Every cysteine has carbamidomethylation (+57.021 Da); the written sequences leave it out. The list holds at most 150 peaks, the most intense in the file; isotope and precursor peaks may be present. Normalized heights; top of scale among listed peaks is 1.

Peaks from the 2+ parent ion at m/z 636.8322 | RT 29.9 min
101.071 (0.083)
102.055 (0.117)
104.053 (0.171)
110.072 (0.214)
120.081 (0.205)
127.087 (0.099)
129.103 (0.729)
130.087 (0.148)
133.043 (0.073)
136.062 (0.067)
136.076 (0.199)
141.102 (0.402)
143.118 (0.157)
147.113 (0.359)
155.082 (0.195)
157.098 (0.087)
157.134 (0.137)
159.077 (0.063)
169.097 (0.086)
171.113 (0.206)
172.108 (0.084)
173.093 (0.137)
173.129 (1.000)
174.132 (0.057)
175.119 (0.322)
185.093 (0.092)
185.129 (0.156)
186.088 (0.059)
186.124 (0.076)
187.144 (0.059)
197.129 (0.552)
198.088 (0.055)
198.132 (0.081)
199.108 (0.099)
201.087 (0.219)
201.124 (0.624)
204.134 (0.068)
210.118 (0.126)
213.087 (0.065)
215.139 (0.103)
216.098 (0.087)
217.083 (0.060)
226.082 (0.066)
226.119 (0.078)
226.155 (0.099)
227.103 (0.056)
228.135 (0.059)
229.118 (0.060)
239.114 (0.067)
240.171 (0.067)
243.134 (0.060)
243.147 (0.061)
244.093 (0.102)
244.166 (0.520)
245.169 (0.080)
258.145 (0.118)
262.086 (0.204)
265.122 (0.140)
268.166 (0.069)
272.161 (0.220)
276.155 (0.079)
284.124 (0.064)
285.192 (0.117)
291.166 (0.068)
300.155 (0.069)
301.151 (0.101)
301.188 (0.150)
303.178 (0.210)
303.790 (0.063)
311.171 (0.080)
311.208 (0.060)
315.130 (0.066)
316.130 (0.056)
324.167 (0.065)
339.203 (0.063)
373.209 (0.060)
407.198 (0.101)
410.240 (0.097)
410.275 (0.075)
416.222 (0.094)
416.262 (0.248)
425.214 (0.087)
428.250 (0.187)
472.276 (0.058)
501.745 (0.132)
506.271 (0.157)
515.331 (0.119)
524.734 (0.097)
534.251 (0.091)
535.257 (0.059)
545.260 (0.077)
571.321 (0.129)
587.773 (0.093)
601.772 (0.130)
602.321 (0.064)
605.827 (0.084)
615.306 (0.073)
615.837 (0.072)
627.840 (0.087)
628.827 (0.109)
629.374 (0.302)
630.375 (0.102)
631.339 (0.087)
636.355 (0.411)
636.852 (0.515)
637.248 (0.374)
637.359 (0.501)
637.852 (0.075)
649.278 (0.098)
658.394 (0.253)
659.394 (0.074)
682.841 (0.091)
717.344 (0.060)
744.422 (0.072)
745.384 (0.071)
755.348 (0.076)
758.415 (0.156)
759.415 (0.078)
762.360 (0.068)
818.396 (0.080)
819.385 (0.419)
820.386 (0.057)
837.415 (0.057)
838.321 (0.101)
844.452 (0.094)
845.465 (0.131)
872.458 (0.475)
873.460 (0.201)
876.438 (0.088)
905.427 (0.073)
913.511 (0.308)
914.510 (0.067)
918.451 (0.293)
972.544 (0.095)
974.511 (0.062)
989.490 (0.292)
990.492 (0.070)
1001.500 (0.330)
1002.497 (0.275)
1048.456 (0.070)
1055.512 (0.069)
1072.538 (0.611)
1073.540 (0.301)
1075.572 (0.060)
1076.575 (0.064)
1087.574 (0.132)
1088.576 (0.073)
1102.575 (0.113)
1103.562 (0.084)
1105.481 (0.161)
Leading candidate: SLAENENVLQR
Match confidence: 0.99
Alternative assignments: none
Calculated mass: 1271.6470 Da
Error: +2.3 ppm
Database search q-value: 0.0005
Observed mass: 1271.650 Da
Residues whose order the peaks leave open: S1-L2
Peak assignments: 175.119 [y1] | 303.178 [y2] | 416.262 [y3] | 515.331 [y4] | 629.374 [y5] | 758.415 [y6] | 872.458 [y7] | 1001.500 [y8] | 1072.538 [y9] | 201.124 [b2] | 272.161 [b3] | 1055.512 [y9-17] | 173.129 [a2] | 244.166 [a3] | 315.130 [int(AEN)] | 101.071 [imm(Q)] | 102.055 [imm(E)] | 174.132 [a2 13C] | 245.169 [a3 13C] | 630.375 [y5 13C] | 759.415 [y6 13C] | 873.460 [y7 13C] | 1002.497 [y8 13C] | 1073.540 [y9 13C]

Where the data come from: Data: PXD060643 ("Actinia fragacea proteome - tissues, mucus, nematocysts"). Origin (species): Actinia fragacea. Conditions of this sample: extract: SDT buffer protein extract, trypsin digest. Digestion: trypsin. For these measurements the instrument was Q Exactive HF and fragmentation was done by HCD.